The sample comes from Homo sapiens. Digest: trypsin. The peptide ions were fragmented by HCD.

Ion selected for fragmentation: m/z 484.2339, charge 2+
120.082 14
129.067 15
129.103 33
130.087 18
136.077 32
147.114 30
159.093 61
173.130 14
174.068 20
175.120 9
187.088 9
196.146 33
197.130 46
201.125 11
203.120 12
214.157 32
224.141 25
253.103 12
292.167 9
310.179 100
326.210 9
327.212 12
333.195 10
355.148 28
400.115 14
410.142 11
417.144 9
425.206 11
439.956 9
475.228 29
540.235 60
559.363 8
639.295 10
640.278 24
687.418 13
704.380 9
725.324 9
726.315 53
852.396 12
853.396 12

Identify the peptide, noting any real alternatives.
QIWN(+0.98)DYK (prob. 99%)

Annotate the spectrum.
[(129.103, "y1-H2O"), (130.087, "y1-NH3"), (136.077, "imm Y"), (147.114, "y1"), (159.093, "imm W"), (214.157, "a2"), (224.141, "b2-H2O"), (292.167, "y2-H2O"), (310.179, "y2"), (355.148, "y5-NH3 2+"), (417.144, "int WN(+0.98)D"), (425.206, "y3"), (475.228, "precursor-H2O 2+"), (540.235, "y4"), (640.278, "b5-H2O"), (726.315, "y5")]

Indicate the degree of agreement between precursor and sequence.
The calculated m/z equals 484.2296; accordingly, the error equals +8.8 ppm.